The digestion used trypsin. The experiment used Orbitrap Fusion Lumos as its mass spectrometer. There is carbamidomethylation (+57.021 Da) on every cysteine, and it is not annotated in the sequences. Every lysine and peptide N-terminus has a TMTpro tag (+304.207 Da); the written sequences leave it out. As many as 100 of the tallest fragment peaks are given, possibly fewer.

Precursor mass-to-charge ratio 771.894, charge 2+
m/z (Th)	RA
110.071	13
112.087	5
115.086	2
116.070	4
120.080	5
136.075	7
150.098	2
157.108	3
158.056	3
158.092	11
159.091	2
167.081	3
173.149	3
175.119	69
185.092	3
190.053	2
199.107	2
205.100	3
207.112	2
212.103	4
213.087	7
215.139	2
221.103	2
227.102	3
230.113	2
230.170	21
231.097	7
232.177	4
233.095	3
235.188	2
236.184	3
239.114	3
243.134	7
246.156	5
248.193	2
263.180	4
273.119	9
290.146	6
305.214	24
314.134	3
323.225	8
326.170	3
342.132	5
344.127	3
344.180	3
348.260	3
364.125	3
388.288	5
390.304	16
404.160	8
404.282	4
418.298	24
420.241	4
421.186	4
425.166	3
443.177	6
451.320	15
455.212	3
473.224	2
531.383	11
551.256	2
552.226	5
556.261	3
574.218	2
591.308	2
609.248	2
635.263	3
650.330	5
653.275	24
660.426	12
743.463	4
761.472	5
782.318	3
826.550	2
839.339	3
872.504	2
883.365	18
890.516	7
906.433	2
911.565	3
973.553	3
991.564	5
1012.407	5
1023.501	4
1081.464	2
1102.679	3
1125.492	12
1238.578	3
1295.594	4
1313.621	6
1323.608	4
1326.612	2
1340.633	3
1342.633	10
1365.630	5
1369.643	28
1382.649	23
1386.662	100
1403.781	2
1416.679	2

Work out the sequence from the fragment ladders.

A neutral mass of 1541.773 Da follows from the precursor at m/z 771.894 with charge 2+.

y series, reading in from the C-terminus, initial value water plus a proton (19.018):
y1 175.119: +156.101 = R
y2 290.146: +115.027 = D
y3 421.186: +131.040 = M
y4 552.226: +131.040 = M
y5 653.275: +101.049 = T
y6 782.318: +129.043 = E
y7 883.365: +101.047 = T
y8 1012.407: +129.042 = E
y9 1125.492: +113.085 = L/I
From the last y ion up to MH+: 417.29 = L/I with the terminal +304.21

b series, reading in from the N-terminus, initial value a proton (1.007):
b1 418.298: +417.291 = L/I with the terminal +304.21
b2 531.383: +113.085 = L/I
b3 660.426: +129.043 = E
b4 761.472: +101.046 = T
b5 890.516: +129.044 = E
b6 991.564: +101.048 = T

The matching sequence is IIETETMMDR, which has a calculated mass of 1541.775 Da. Note that the steps do not separate L from I.

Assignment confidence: high
Assignments: 175.119: y1 | 305.214: cleaved tag | 653.275: y5 | 418.298: b1 | 883.365: y7 | 390.304: a1 | 1125.492: y9 | 660.426: b3 | 531.383: b2 | 158.092: y1-NH3 | 273.119: y2-NH3 | 404.160: y3-NH3 | 890.516: b5 | 290.146: y2 | 991.564: b6 | 552.226: y4 | 761.472: b4 | 1012.407: y8 | 112.087: immonium R-NH3 | 421.186: y3 | 743.463: b4-H2O | 782.318: y6 | 326.170: internal IET-H2O | 157.108: y1-H2O | 973.553: b6-H2O | 344.180: internal IET | 635.263: y5-H2O | 473.224: internal IETE | 872.504: b5-H2O